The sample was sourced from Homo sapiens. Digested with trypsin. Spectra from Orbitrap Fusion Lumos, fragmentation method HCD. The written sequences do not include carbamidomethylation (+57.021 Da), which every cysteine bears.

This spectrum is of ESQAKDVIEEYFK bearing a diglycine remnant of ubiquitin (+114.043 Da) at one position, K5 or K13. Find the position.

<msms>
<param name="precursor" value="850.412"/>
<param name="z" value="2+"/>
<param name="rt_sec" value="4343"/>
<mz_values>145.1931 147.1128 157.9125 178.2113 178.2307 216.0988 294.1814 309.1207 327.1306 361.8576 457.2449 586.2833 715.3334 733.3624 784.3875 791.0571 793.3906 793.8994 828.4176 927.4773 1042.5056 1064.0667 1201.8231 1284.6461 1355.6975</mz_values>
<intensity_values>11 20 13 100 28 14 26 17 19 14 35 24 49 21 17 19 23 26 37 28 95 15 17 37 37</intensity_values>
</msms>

On the basis of y5 at 715.3334, y6 at 828.4176 and y8 at 1042.5056, the site that fits is K5, not K13. The modification is located at K5, i.e. ESQAK(+114.04)DVIEEYFK.

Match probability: 0.99
Explained peaks: y1 at 147.1128 | internal SQ at 216.0988 | y2 at 294.1814 | b3-H2O at 327.1306 | y3 at 457.2449 | y4 at 586.2833 | y5 at 715.3334 | y11-H2O²⁺ at 733.3624 | y6 at 828.4176 | y7 at 927.4773 | y8 at 1042.5056 | y9 at 1284.6461 | y10 at 1355.6975